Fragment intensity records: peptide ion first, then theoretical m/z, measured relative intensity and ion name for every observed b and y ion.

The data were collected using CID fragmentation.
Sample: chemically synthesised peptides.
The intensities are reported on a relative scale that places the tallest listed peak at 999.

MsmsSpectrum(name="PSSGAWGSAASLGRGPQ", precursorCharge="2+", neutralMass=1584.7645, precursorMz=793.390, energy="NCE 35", mz=[244.129,272.124,301.151,329.146,400.183,428.735,457.252,472.251,500.762,514.273,586.262,593.802,627.357,629.320,643.283,657.831,671.829,701.347,714.389,720.355,730.315,744.863,785.426,801.353,856.464,872.390,943.496,959.422,1000.517,1072.506,1129.527,1186.596,1257.633,1285.628,1314.655,1342.650,1401.687,1439.703,1488.719], RelativeIntensity=[40,20,60,20,90,10,80,10,20,430,210,40,230,20,150,30,80,70,529,260,70,40,300,20,330,120,310,60,999,70,10,509,70,120,80,90,60,20,20], ann=["y2","b3","y3","b4","b5","y9^2","y4","y10^2","y11^2","y5","b6","y12^2","y6","y13^2","b7","y14^2","b15^2","y15^2","y7","b16^2","b8","y16^2","y8","b9","y9","b10","y10","b11","y11","b12","b13","y12","y13","b14","y14","b15","y15","b16","y16"])

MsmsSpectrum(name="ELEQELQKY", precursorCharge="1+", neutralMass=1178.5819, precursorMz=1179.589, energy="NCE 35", mz=[372.177,438.235,500.235,551.319,629.278,680.361,742.362,808.420,870.420,937.463,998.515,1050.547], RelativeIntensity=[68,203,271,406,643,254,999,440,999,322,440,254], ann=["b3","y3","b4","y4","b5","y5","b6","y6","b7","y7","b8","y8"])

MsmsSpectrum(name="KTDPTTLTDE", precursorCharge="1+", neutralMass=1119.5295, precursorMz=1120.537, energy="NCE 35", mz=[345.177,543.277,578.267,644.325,757.409,776.367,858.457,891.394,973.484,992.442], RelativeIntensity=[10,40,40,60,370,999,210,70,849,50], ann=["b3","b5","y5","b6","b7","y7","b8","y8","b9","y9"])

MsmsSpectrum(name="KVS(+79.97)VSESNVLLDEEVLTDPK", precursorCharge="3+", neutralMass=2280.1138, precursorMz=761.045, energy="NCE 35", mz=[228.171,244.166,287.166,336.700,359.193,395.169,399.176,401.221,456.197,460.240,465.743,494.237,505.731,523.256,562.273,573.324,579.798,581.269,618.815,636.340,672.393,676.329,685.874,710.312,740.850,742.896,786.412,797.344,801.435,805.371,854.906,894.449,911.387,930.478,943.983,961.972,1010.455,1019.485,1027.482,1045.505,1077.017,1123.539,1158.589,1236.624,1271.673,1351.651], RelativeIntensity=[20,460,10,20,609,40,20,30,120,430,40,80,120,90,80,350,150,80,150,160,300,160,110,150,160,559,70,90,220,270,210,60,999,190,140,959,579,619,140,340,20,140,160,40,50,20], ann=["b2","y2","y5^2","y6^2","y3","b3","b7^2","y7^2","b8^2","y4","y8^2","b4","b9^2","y9^2","b10^2","y5","y10^2","b5","b11^2","y11^2","y6","b12^2","y12^2","b6","b13^2","y13^2","y14^2","b7","y7","b14^2","b15^2","y16^2","b8","y8","y17^2","b17^2","b9","b18^2","y18^2","y9","y19^2","b10","y10","b11","y11","b12"])

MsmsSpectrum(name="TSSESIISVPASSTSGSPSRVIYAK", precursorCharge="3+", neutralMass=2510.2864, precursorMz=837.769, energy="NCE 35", mz=[405.162,605.278,718.362,755.897,804.423,805.394,853.957,897.473,904.462,954.015,1010.557,1054.073,1118.595,1162.111], RelativeIntensity=[20,60,50,40,450,150,280,669,20,999,150,170,50,70], ann=["b4","b6","b7","y15^2","y16^2","b8","y17^2","y18^2","b9","y19^2","y20^2","y21^2","y22^2","y23^2"])

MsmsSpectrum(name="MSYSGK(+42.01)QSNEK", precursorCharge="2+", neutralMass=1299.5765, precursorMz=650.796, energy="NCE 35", mz=[219.080,276.155,303.148,348.655,382.143,388.201,390.198,412.684,416.712,460.228,469.175,477.230,513.221,526.197,541.759,577.743,585.275,605.289,696.302,775.394,824.361,832.416,911.393,919.448,1025.436,1082.511,1154.478,1169.543], RelativeIntensity=[50,70,20,20,130,10,110,20,30,70,110,310,30,50,999,120,260,350,80,120,120,470,50,609,100,120,120,100], ann=["b2","y2","y5^2","b6^2","b3","y6^2","y3","b7^2","y7^2","y8^2","b4","y4","b9^2","b5","y9^2","b10^2","y10^2","y5","b6","y6","b7","y7","b8","y8","b9","y9","b10","y10"])

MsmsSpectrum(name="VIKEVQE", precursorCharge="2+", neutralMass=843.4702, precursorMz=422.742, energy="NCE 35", mz=[148.060,213.160,276.119,341.255,349.216,373.208,375.187,470.297,504.230,569.366,632.325,697.424,745.409], RelativeIntensity=[110,280,50,50,80,10,20,20,30,90,999,270,60], ann=["y1","b2","y2","b3","b6^2","y6^2","y3","b4","y4","b5","y5","b6","y6"])

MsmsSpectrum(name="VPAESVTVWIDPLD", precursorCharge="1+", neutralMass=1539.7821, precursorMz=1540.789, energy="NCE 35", mz=[583.309,684.356,758.372,783.425,857.440,958.488,969.504,1057.556,1082.588,1144.589,1197.615,1294.668,1344.668,1407.752], RelativeIntensity=[30,160,100,400,30,30,210,40,340,40,999,40,70,230], ann=["b6","b7","y6","b8","y7","y8","b9","y9","b10","y10","b11","b12","y12","b13"])

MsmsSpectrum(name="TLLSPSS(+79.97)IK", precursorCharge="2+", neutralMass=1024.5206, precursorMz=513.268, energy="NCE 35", mz=[147.113,215.139,260.197,306.144,328.223,406.202,415.255,427.195,462.744,599.340,611.280,698.312,811.396,879.422], RelativeIntensity=[20,400,230,20,150,70,80,20,30,20,180,460,999,10], ann=["y1","b2","y2","y5^2","b3","y7^2","b4","y3","y8^2","b6","y5","y6","y7","b8"])

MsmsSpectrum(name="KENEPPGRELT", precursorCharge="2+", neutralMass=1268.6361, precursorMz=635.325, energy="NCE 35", mz=[258.145,372.188,385.214,454.733,501.230,518.293,519.254,575.315,598.283,672.367,752.357,769.420,898.463,908.458,1012.506,1141.548], RelativeIntensity=[30,10,20,30,160,10,50,230,20,110,40,999,50,20,150,140], ann=["b2","b3","y7^2","b8^2","b4","y4","b9^2","y5","b5","y6","b7","y7","y8","b8","y9","y10"])

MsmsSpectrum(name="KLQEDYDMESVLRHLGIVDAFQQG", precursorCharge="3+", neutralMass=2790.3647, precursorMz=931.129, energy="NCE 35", mz=[332.156,370.245,446.706,479.225,499.287,512.226,550.262,592.807,614.314,620.264,665.289,670.857,726.340,727.399,764.357,776.933,777.378,804.390,820.449,872.920,877.441,884.971,892.405,950.491,957.973,1008.004,1014.515,1023.445,1047.547,1064.049,1089.536,1121.562,1147.050,1152.488,1157.081,1184.606,1211.571,1230.615,1239.520,1275.600,1294.644,1332.142,1338.588,1340.707,1453.791], RelativeIntensity=[27,13,13,40,27,13,54,13,108,27,40,40,27,54,108,27,54,148,67,135,54,135,175,135,148,27,661,27,54,769,175,864,148,67,607,67,135,999,67,189,769,351,27,27,13], ann=["y3","b3","b7^2","y4","b4","b8^2","y5","y11^2","b5","b10^2","y6","y12^2","b12^2","y13^2","y7","y14^2","b6","b13^2","y15^2","b14^2","y8","y16^2","b7","y17^2","b16^2","y18^2","b17^2","b8","y10","b18^2","y19^2","b19^2","y20^2","b9","b20^2","y11","y21^2","b21^2","b10","y22^2","b22^2","y23^2","b11","y12","y13"])

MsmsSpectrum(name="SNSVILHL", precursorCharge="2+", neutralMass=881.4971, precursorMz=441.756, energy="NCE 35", mz=[132.102,202.082,269.161,289.114,341.218,376.208,382.245,388.183,398.240,495.329,501.267,594.397,614.351,681.429,751.410], RelativeIntensity=[20,539,180,160,20,110,280,130,30,999,90,340,70,849,90], ann=["y1","b2","y2","b3","y6^2","b7^2","y3","b4","y7^2","y4","b5","y5","b6","y6","b7"])